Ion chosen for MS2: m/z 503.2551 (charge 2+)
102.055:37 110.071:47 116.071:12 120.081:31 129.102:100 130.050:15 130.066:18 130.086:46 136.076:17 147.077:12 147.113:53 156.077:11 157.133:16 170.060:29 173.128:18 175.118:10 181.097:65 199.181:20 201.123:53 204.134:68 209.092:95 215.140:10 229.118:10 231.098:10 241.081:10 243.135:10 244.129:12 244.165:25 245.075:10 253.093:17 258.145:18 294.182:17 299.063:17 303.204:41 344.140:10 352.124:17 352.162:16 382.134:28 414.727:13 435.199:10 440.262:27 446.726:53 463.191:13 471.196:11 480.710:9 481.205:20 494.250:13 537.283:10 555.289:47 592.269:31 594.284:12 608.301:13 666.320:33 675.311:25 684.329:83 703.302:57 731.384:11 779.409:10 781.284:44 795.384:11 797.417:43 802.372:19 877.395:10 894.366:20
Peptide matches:
1) (pyro)-QPIEDHVGK, probability 0.99
Elemental formula: C44H68N12O15
Monoisotopic mass: 1004.4927 Da
Error: +2.9 ppm
Intensity explained: 63%
Bond coverage: 7 of 8
Protein match: Galactoside ABC transporter permease (GXM18_24950, A0ABX6JHY8)
Location: 19-27
Species: Blautia producta
Measured neutral mass: 1004.496 Da
Stretches of unproven order: Q1-P2
Peak identities: 102.055 (imm. E); 110.071 (imm. H); 129.102 (y1-H2O); 130.086 (y1-NH3); 147.113 (y1); 181.097 (a2); 204.134 (y2); 209.092 (b2); 215.140 (IE-CO internal); 243.135 (IE internal); 245.075 (ED internal); 253.093 (DH internal); 294.182 (a3); 303.204 (y3); 352.162 (DHV internal); 382.134 (EDH internal); 440.262 (y4); 481.205 (EDHV internal); 494.250 (parent-H2O(2+)); 537.283 (y5-H2O); 555.289 (y5); 592.269 (PIEDH internal); 666.320 (y6-H2O); 675.311 (a6); 684.329 (y6); 703.302 (b6); 779.409 (y7-H2O); 797.417 (y7); 802.372 (b7)

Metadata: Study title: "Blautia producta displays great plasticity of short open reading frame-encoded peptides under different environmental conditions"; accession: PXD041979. In terms of species, the sample is from Blautia producta ATCC 27340 = DSM 2950. Sample conditions: strain: DSM 2950; genome: CP039126; material: cells; time: exponential phase; medium: YCFA; extract: low-molecular-weight fraction, basic depletion (ACN/TEAB). Protein digestion was performed with trypsin. Fragmentation was carried out by HCD.